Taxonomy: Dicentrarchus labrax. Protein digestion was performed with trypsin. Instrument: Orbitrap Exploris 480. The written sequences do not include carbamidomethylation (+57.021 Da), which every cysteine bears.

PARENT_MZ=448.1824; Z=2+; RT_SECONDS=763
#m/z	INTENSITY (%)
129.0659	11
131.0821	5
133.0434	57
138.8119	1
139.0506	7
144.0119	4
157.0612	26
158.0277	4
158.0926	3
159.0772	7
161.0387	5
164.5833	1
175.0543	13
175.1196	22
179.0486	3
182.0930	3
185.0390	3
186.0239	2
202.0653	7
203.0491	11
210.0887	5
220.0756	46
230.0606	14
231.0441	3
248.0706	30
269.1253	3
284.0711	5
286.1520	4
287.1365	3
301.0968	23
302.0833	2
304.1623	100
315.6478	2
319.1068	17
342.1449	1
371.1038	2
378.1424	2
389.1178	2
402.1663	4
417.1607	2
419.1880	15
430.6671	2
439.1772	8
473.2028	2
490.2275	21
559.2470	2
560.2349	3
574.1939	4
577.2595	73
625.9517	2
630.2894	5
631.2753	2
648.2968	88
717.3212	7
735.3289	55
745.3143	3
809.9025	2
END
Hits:
1) CSASADER [99%]
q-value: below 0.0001
Neutral mass: 894.350 Da
Peak identities:
y1 +R 175.1196
y2 +E 304.1623
y3 +D 419.1880
y4 +A 490.2275
y5 +S 577.2595
y6 +A 648.2968
y7 +S 735.3289
b2 +CS 248.0706
b3 +A 319.1068
y1-17 158.0926
y2-18 286.1520
y2-17 287.1365
y3-17 402.1663
y4-17 473.2028
y5-18 559.2470
y5-17 560.2349
y6-18 630.2894
y6-17 631.2753
y6-18^2 315.6478
y7-18 717.3212
b2-18 230.0606
b3-18 301.0968
b6-18 574.1939
a1 133.0434
a2 220.0756
precursor-18^2 439.1772
int SA-28 131.0821
int SA 159.0772